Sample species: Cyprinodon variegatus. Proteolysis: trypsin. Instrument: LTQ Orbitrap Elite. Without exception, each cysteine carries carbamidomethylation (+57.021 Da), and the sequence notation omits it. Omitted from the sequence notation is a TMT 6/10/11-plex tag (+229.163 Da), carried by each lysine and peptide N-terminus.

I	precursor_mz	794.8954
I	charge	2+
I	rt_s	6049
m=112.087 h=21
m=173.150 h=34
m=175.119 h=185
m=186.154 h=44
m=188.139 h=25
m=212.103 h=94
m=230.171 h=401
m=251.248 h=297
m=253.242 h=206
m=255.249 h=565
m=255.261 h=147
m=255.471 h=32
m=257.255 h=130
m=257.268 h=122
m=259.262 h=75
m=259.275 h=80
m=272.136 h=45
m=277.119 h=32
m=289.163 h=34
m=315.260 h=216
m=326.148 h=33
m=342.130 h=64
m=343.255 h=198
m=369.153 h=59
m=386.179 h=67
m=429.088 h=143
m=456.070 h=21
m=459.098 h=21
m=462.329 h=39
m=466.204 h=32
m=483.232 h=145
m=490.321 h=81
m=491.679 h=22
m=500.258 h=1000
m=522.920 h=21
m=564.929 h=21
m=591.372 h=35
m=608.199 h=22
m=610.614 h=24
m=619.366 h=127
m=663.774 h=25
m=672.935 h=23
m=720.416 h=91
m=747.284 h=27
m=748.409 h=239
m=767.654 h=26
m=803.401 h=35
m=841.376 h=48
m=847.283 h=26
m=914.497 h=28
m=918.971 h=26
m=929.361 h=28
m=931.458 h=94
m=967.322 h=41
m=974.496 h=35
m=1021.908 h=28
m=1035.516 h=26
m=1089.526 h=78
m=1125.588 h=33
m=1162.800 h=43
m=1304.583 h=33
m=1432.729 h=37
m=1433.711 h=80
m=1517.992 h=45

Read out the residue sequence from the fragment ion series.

With m/z 794.8954 and charge 2+, the precursor has a neutral mass of 1587.776 Da.

The y series is read from the C-terminus and starts from water plus a proton (19.018):
y1 175.119: +156.101 = R
y2 289.163: +114.044 = N
y4 500.258: +211.095 = a gap that may be N + P (this step gives no order)
y 841.376: +341.118 = a gap of unknown composition
MH+ exceeds the last y ion by 747.41, corresponding to a gap of unknown composition

b ladder (N-terminus first), start = proton (1.007):
b1 343.255: +342.248 = L/I with the terminal +229.16
b2 490.321: +147.066 = F
b3 619.366: +129.045 = E
b4 748.409: +129.043 = E
b6 974.496: +226.087 = a gap that may be E + P (this step gives no order)
b7 1089.526: +115.030 = D

Sequence with mass gaps: LFEE[226.087]D[211.095]NR. Each L may be isoleucine.

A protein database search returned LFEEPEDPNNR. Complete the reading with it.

226.087: PE, 226.095 by calculation
211.095: PN, 211.096 by calculation
The whole peptide comes to 1587.773 Da, against 1587.776 measured.

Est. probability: 0.99
Fragment assignments:
500.26 → y4
230.17 → intact tag
748.41 → b4
315.26 → a1
343.26 → b1
175.12 → y1
483.23 → y4-NH3
619.37 → b3
212.10 → int. PN
720.42 → a4
490.32 → b2
1089.53 → b7
386.18 → y3-NH3
342.13 → int. PED
841.38 → y7
272.14 → y2-NH3
462.33 → a2
974.50 → b6
591.37 → a3
289.16 → y2
326.15 → int. PNN
277.12 → int. FE
112.09 → immonium R-NH3